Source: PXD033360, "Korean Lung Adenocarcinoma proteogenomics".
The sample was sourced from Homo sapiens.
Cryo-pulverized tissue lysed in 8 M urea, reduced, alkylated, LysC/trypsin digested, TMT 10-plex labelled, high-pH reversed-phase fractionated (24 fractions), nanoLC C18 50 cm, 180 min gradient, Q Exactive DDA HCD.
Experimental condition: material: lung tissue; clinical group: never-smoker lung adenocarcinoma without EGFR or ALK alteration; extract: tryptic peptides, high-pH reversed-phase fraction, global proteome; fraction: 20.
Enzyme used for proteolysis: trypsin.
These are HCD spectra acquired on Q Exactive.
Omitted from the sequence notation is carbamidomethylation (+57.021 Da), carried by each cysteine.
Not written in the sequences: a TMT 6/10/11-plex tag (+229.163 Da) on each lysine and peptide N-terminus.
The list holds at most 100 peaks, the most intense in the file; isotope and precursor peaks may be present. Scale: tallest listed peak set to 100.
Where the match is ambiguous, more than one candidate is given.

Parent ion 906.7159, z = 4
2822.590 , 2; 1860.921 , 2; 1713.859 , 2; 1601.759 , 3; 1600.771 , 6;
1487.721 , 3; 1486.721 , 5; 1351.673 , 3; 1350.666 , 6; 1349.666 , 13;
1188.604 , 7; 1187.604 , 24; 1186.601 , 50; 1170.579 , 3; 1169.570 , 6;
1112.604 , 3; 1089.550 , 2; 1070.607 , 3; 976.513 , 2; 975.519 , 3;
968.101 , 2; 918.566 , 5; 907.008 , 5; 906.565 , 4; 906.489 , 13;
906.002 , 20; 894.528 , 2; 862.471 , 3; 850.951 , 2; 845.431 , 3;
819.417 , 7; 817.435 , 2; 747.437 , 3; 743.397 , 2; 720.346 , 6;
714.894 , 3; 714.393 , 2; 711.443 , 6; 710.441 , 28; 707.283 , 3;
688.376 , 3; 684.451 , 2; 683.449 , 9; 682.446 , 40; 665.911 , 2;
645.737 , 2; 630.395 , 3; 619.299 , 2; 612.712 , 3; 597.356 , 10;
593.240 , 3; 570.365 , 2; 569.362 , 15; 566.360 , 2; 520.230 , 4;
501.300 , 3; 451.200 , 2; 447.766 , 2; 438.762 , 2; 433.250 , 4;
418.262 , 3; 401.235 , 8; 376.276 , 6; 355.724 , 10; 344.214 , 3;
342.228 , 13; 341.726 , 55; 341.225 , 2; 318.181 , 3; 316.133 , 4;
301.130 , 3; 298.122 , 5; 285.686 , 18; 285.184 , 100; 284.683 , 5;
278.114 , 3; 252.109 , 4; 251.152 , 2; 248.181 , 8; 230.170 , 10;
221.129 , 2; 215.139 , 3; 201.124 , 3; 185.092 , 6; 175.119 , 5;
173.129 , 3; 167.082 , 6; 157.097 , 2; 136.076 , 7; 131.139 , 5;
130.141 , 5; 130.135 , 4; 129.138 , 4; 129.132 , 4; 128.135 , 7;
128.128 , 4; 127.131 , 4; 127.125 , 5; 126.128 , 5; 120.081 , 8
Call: NGM[Oxidation]IIPSMYNNLGLFINHYPNGVVTVNCAR (prob. 55%); NGMIIPSM[Oxidation]YNNLGLFINHYPNGVVTVNCAR (prob. 35%)
The site of the modification is ambiguous.
Protein: Periostin (POSTN, Q15063); Location: 181-210; Observed mass: 3622.834 Da
Explained peaks for the leading candidate: 120.081 is imm F, 126.128 is reporter ion, 127.125 is reporter ion, 127.131 is reporter ion, 128.128 is reporter ion, 128.135 is reporter ion, 129.132 is reporter ion, 129.138 is reporter ion, 130.135 is reporter ion, 130.141 is reporter ion, 131.139 is reporter ion, 136.076 is imm Y, 175.119 is y1, 230.170 is cleaved tag, 298.122 is PSM-18 internal, 316.133 is PSM internal, 318.181 is GLF internal, 344.214 is b1, 401.235 is b2, 520.230 is y4, 593.240 is PSMYN internal, 597.356 is b4-64, 619.299 is y5, 707.283 is PSMYNN internal, 710.441 is b5-64, 711.443 is b5-64 isotope, 720.346 is y6, 819.417 is y7, 894.528 is b7-64, 1169.570 is y11-17, 1170.579 is y11-17 isotope, 1186.601 is y11, 1187.604 is y11 isotope, 1188.604 is y11 2nd isotope, 1349.666 is y12, 1350.666 is y12 isotope, 1351.673 is y12 2nd isotope, 1486.721 is y13, 1487.721 is y13 isotope, 1600.771 is y14, 1713.859 is y15, 1860.921 is y16